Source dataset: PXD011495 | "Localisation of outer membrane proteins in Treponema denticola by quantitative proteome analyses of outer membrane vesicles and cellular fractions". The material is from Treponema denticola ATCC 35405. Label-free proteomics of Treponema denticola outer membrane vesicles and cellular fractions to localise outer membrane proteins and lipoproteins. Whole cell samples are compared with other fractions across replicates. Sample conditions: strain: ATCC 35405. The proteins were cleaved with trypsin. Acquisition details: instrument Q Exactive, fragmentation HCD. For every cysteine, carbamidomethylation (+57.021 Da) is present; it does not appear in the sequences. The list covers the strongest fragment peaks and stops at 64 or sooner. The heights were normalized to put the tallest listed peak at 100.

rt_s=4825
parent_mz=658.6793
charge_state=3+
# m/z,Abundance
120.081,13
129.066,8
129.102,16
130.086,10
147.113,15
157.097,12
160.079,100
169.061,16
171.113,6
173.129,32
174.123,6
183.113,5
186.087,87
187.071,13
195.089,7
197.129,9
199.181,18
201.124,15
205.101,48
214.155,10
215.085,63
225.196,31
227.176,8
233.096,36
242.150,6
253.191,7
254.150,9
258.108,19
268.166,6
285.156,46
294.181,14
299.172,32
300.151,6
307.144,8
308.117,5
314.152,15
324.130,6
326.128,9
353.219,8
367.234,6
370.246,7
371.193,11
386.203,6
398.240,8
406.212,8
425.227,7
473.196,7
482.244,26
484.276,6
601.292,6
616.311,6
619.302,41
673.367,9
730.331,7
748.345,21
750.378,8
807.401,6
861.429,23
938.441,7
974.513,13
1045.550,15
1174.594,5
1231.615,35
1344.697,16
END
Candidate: MTVGQIIGEALLEHGMFK (99%)
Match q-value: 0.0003 | From protein: Oligopeptide/dipeptide ABC transporter, ATP-binding protein (TDE_1067, Q73NT5) | Taxon: Treponema denticola
Labelled peaks: [(120.081, "imm. F"), (129.102, "y1-H2O"), (130.086, "y1-NH3"), (147.113, "y1"), (205.101, "a2"), (215.085, "b2-H2O"), (233.096, "b2"), (258.108, "int. GEA"), (285.156, "int. VGQ"), (294.181, "y2"), (299.172, "int. GQI"), (314.152, "b3-H2O"), (324.130, "int. EHG"), (326.128, "int. HGM"), (371.193, "int. IGEA"), (386.203, "int. TVGQ"), (398.240, "int. VGQI"), (473.196, "int. HGMF"), (482.244, "y4"), (616.311, "y11(2+)"), (619.302, "y5"), (730.331, "y6-H2O"), (748.345, "y6"), (861.429, "y7"), (974.513, "y8"), (1045.550, "y9"), (1174.594, "y10"), (1231.615, "y11"), (1344.697, "y12")]